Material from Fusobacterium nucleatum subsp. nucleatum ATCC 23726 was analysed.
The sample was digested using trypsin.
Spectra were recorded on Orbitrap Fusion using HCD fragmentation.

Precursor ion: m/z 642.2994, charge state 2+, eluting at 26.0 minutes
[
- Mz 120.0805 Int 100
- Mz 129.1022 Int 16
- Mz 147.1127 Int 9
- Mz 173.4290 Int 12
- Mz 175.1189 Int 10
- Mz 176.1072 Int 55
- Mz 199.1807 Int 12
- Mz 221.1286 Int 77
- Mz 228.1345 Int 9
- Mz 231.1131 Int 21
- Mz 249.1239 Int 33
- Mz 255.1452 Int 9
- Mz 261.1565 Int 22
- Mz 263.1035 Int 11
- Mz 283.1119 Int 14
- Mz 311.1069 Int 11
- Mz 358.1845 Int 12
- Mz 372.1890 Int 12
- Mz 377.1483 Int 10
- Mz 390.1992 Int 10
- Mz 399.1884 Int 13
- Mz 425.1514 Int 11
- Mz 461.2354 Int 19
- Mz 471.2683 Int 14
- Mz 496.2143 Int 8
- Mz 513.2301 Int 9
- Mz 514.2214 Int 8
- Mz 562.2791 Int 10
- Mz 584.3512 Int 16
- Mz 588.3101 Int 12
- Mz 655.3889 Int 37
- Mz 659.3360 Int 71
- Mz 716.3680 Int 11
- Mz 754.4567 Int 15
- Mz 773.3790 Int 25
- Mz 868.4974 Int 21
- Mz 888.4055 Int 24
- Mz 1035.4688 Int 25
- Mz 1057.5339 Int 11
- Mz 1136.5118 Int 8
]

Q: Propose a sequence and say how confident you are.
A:
- FTFDNPTAENK 99%

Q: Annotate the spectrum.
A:
  120.08 imm(F)
  221.13 a2
  659.34 y6
  249.12 b2
  773.38 y7
  1035.47 y9
  888.41 y8
  261.16 y2
  231.11 b2-H2O
  461.24 y4
  129.10 y1-H2O
  399.19 int. PTAE
  372.19 y3-H2O
  263.10 int. FD
  390.20 y3
  562.28 y5
  377.15 int. FDN
  513.23 int. PTAEN
  147.11 y1
  1136.51 y10

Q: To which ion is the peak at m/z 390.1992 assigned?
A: m/z 390.1992, ion y3, the last 3 residues (ENK), charge 1+.